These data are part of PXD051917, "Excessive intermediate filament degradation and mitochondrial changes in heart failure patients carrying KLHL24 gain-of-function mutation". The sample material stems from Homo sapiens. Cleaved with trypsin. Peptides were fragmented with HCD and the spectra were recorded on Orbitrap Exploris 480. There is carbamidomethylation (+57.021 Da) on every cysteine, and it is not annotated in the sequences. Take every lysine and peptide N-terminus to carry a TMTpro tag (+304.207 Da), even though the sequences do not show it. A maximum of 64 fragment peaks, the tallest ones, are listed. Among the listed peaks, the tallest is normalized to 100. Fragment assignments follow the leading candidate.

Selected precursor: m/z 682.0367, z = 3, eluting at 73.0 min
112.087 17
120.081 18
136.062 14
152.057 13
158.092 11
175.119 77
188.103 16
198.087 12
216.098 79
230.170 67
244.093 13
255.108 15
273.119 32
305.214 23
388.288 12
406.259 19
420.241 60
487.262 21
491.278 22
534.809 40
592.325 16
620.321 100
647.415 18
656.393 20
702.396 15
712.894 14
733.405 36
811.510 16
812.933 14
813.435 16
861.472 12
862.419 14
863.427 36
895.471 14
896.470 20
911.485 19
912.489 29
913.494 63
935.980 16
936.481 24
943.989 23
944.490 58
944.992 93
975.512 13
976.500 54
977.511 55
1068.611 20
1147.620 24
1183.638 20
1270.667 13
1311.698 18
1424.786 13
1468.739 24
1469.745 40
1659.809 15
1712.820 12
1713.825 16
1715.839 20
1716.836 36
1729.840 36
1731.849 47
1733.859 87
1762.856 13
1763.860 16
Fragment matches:
* 620.321 = b3
* 175.119 = y1
* 420.241 = b1
* 534.809 = y6++
* 733.405 = b4
* 305.214 = cleaved tag
* 491.278 = b2
* 1068.611 = y6
* 1183.638 = y7
* 406.259 = y4++
* 1311.698 = y8
* 120.081 = imm. F
* 647.415 = y3-NH3
* 112.087 = imm. R-NH3
* 811.510 = y4
* 592.325 = y7++
* 813.435 = y11++ isotope
* 812.933 = y11++
* 712.894 = y9++
* 1424.786 = y9
* 158.092 = y1-NH3
Peptide: DAELQDQEFGKR (99%)
PTMs: only the fixed ones | Formula: C76[13C]14H144N20[15N]4O29 | Calculated mass: 2043.0882 Da | Intensity explained: 32% | Bonds covered: 8 of 11 | Source protein: 182 kDa tankyrase-1-binding protein (TNKS1BP1, Q9C0C2) | Position in protein: 859-870 | Neutral mass: 2043.088 Da